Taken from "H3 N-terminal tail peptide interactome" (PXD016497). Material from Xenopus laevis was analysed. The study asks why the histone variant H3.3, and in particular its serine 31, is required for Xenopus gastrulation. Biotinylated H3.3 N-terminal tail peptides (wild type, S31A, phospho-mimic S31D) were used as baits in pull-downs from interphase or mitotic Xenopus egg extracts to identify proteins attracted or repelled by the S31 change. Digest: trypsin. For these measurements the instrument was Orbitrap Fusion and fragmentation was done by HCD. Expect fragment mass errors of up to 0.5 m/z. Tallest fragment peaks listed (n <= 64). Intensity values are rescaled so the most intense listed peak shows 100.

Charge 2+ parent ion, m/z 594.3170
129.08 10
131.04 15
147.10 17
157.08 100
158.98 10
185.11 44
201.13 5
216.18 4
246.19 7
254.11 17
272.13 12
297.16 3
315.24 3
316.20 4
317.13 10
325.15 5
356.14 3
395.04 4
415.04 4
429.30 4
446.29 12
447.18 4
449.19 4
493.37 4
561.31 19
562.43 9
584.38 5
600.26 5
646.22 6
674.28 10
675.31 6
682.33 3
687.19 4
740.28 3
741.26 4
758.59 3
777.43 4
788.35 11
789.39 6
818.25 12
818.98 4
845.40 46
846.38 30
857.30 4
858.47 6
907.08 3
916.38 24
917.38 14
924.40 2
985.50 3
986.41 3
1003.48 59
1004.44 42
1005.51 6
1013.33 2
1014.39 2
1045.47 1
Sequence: ALSAGNLDEAVK (prob. 0.99)
Mods: none
Elemental formula: C50H86N14O19
Theoretical neutral mass: 1186.6194 Da
Precursor mass error: +0.1 ppm
Bonds covered: 10 of 11
Stretches of unproven order: A1-L2
Fragment matches: y1-H2O+ at 129.08, y1+ at 147.10, a2+ at 157.08, b2+ at 185.11, y2+ at 246.19, b3-H2O+ at 254.11, b3+ at 272.13, a4+ at 315.24, y3+ at 317.13, b4-H2O+ at 325.15, y4-NH3+ at 429.30, y4+ at 446.29, y4+ iso1 at 447.18, y5+ at 561.31, y5+ iso1 at 562.43, y6+ at 674.28, y7+ at 788.35, y7+ iso1 at 789.39, y8+ at 845.40, y8+ iso1 at 846.38, y9+ at 916.38, y9+ iso1 at 917.38, b10-H2O+ at 924.40, y10-H2O+ at 985.50, y10+ at 1003.48, y10+ iso1 at 1004.44